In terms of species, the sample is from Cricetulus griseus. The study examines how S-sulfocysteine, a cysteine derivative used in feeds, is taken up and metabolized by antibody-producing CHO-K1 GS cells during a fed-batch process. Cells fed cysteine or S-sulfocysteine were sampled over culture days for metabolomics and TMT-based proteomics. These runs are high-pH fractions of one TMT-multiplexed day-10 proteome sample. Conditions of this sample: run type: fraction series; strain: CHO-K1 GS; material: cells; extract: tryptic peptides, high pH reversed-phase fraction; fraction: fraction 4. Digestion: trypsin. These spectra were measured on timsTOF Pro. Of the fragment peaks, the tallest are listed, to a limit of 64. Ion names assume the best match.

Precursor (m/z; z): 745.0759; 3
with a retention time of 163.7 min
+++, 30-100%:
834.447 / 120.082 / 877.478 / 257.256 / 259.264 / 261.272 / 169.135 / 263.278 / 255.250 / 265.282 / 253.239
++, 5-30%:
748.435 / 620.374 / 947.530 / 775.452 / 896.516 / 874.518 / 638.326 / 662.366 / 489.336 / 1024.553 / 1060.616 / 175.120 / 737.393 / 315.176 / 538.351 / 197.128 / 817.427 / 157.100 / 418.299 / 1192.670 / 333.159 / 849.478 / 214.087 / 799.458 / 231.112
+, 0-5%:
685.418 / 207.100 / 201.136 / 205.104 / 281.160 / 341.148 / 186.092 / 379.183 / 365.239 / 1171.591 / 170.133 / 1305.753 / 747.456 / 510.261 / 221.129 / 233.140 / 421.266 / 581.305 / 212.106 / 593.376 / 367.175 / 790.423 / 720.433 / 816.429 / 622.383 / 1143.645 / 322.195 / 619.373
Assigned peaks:
m/z 120.082: immonium F
m/z 538.351: y2+
m/z 662.366: b3+
m/z 685.418: y3+
m/z 747.456: a4+
m/z 775.452: b4+
m/z 799.458: y4+
m/z 874.518: b5+
m/z 896.516: y5+
Suggested sequence: (tmtpro)-DLELVQGFMPNFSK(tmtpro) - 0.98
PTMs: a TMTpro tag on the N-terminus and a TMTpro tag on K14
Theoretical neutral mass: 2232.2110 Da
Intensity explained: 19%
Backbone bonds with an ion: 7 of 13
Source protein: Plasminogen activator inhibitor 1 (Serpine1, A0A3L7HLU5)
Organism: Cricetulus griseus
Probable co-eluting peptide: (tmtpro)-LAMQEFM(ox)ILPVGASTFR/3 at m/z 744.40, with y1+ 175.120, b2+ 489.336, y5+ 581.305, b3+ 620.374, y6+ 638.326, y7+ 737.393, b4+ 748.435, y8+ 834.447, b5+ 877.478, y9+ 947.530, y10+ 1060.616